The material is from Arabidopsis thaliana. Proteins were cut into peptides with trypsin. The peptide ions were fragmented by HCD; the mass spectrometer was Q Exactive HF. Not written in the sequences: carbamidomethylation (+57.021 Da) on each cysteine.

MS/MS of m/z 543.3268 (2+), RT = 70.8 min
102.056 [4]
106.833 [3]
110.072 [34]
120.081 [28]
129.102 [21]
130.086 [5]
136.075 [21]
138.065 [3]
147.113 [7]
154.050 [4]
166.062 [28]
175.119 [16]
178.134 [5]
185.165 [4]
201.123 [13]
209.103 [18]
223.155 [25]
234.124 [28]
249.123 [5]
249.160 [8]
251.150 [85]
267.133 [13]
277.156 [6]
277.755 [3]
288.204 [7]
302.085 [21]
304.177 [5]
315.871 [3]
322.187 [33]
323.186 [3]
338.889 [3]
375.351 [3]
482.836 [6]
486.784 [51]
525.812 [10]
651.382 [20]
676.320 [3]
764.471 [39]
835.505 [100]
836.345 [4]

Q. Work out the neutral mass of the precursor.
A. Multiplying (m/z − 1.00728) by 2 gives a neutral mass of 1084.639 Da.

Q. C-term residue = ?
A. Arginine [R].

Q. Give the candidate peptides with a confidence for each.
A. LHALSYLIR
ID confidence: almost certain, 99%
Could also be: none

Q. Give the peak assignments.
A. 110.072 immonium H, 136.075 immonium Y, 175.119 y1, 201.123 LS internal, 209.103 HA internal, 223.155 a2, 249.160 YL-CO internal, 251.150 b2, 277.156 YL internal, 288.204 y2, 304.177 b3-H2O, 322.187 b3, 486.784 y8++, 651.382 y5, 764.471 y6, 835.505 y7

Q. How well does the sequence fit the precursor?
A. The theoretical value, m/z 543.3269, yields a relative error of -0.2 ppm.